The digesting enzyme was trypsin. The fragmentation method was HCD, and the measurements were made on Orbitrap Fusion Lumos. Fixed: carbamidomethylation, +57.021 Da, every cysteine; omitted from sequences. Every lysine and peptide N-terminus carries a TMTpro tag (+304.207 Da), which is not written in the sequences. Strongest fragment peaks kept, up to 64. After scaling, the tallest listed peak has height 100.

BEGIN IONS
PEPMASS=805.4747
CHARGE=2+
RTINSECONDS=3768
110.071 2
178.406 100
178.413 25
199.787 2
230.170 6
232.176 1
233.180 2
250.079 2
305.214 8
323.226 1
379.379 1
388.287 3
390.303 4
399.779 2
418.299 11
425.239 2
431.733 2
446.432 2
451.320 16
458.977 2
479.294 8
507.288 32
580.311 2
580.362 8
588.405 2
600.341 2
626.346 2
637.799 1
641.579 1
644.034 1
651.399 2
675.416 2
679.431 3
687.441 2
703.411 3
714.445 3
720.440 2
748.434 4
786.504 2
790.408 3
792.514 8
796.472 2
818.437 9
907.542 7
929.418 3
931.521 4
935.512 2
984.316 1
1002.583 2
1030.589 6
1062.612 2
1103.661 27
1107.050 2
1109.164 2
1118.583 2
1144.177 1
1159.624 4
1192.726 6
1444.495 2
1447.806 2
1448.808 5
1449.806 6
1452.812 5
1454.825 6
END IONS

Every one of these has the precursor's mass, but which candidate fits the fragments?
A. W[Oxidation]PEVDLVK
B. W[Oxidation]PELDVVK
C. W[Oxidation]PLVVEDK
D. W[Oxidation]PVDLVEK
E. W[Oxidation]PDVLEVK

D, that is, W[Oxidation]PVDLVEK. Looking at matched b and y ions, we get 4 for A, 4 for B, 4 for C, 12 for D and 8 for E.

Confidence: strong
Assignments:
- intact tag, 305.214
- int PVDL, 425.239
- y1, 451.320
- a1, 479.294
- b1, 507.288
- y2, 580.362
- a3, 675.416
- y3, 679.431
- b3, 703.411
- y4, 792.514
- precursor-H2O^2, 796.472
- b4, 818.437
- y5, 907.542
- b5, 931.521
- b6, 1030.589
- y7, 1103.661
- b7, 1159.624